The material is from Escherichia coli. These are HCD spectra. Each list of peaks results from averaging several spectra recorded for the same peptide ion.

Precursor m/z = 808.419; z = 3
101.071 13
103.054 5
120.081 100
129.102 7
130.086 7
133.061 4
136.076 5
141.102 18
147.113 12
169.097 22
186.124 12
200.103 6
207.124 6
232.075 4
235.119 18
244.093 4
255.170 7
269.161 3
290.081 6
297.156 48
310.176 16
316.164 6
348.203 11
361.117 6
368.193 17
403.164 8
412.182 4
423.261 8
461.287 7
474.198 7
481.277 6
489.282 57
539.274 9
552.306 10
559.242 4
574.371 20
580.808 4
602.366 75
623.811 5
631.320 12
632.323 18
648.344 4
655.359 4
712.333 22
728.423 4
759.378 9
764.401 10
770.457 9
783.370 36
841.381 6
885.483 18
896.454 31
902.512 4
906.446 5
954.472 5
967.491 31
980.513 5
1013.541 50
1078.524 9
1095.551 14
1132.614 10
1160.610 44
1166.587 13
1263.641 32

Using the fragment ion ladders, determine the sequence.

Neutral precursor mass: 2422.235 Da, from m/z 808.419 at charge 3+.

We read the y series from the C-terminus, starting from water plus a proton (19.018):
y1 147.113: +128.095 = K
y2 310.176: +163.063 = Y
y3 423.261: +113.085 = L/I
y4 552.306: +129.045 = E
y 712.333: +160.027 = a gap that could be C + G
y 783.370: +71.037 = A
y 896.454: +113.084 = L/I
y 967.491: +71.037 = A
y 1095.551: +128.060 = Q
y 1166.587: +71.036 = A
y 1263.641: +97.054 = P
What is left from the last y ion to MH+: 1159.60 = a gap (residues unknown)

With a proton (1.007) as the starting point, the b ladder from the N-terminus reads:
b 255.170: +254.163 = a gap (residues unknown)
b 489.282: +234.112 = a gap that could be A + Y, or F + S, or H + P
b 602.366: +113.084 = L/I
b 770.457: +168.091 = a gap that could be A + P
b 885.483: +115.026 = D
b 1013.541: +128.058 = Q
b 1160.610: +147.069 = F

Partial sequence: (254.163 Da)(234.112 Da)L(168.091 Da)DQFPAQALA(160.027 Da)ELYK. I and L are not distinguished.

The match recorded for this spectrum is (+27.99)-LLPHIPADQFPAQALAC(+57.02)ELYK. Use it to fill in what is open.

254.163 = (+27.99)-LL (calculated 254.163)
234.112 = PH (calculated 234.112)
168.091 = PA (calculated 168.090)
160.027 = C(+57.02) (calculated 160.031)
Its calculated mass is 2422.236 Da, and the precursor gives 2422.235.

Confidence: 99%
Ions assigned: {"imm(Q)": 101.071, "imm(F)": 120.081, "y1-H2O": 129.102, "y1-NH3": 130.086, "imm(Y)": 136.076, "int(PA-CO)": 141.102, "y1": 147.113, "int(PA)": 169.097, "int(AQ)": 200.103, "int(PH-CO)": 207.124, "int(AC(+57.02))": 232.075, "int(PH)": 235.119, "int(DQ)": 244.093, "b2": 255.170, "int(C(+57.02)E)": 290.081, "int(PAQ)": 297.156, "y2": 310.176, "int(FPA)": 316.164, "int(LPH)": 348.203, "int(AC(+57.02)E)": 361.117, "int(PAQA)": 368.193, "int(C(+57.02)EL)": 403.164, "int(PADQ)": 412.182, "y3": 423.261, "a4": 461.287, "int(LAC(+57.02)E)": 474.198, "int(PAQAL)": 481.277, "b4": 489.282, "y9-H2O++": 539.274, "y4": 552.306, "int(PADQF)": 559.242, "a5": 574.371, "b10++": 580.808, "b5": 602.366, "y11-NH3++": 623.811, "int(PHIPAD)": 631.320, "y11++": 632.323, "y5": 712.333, "b14++": 764.401, "b7": 770.457, "y6": 783.370, "b8": 885.483, "y7": 896.454, "y8": 967.491, "b9": 1013.541, "y9-NH3": 1078.524, "y9": 1095.551, "a10": 1132.614, "b10": 1160.610, "y10": 1166.587, "y11": 1263.641}